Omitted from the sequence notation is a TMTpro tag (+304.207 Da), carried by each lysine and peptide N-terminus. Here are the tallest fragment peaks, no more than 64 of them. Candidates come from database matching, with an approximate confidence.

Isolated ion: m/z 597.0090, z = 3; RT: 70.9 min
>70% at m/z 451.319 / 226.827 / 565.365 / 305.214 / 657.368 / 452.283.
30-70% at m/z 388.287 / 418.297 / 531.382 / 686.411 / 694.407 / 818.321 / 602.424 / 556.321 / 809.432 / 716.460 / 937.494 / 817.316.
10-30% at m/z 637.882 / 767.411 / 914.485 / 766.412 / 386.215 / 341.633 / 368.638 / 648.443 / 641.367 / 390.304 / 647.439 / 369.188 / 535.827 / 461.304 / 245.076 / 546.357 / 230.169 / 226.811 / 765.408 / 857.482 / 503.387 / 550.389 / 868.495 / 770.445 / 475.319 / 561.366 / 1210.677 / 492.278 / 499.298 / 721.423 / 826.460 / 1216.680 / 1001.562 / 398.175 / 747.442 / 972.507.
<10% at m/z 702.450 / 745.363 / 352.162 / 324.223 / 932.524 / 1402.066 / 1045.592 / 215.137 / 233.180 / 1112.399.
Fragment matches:
386.215 → y3
499.298 → y4
556.321 → y5
657.368 → y6
770.445 → y7
857.482 → y8
972.507 → y9
418.297 → b1
531.382 → b2
602.424 → b3
716.460 → b4
932.524 → b6
369.188 → y3-NH3
1001.562 → b7-H2O
1216.680 → b9-NH3
390.304 → a1
503.387 → a2
305.214 → whole tag
Likeliest peptide: ILANTDSITGLPNR
Assignment confidence: confident
Calculated monoisotopic mass: 1788.0066 Da | Mass error: -0.8 ppm | Matched intensity: 31% | Bond coverage: 11 of 13 | Observed mass: 1788.005 Da

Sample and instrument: Peptides were produced with trypsin as the protease. Spectra were acquired on Orbitrap Fusion Lumos.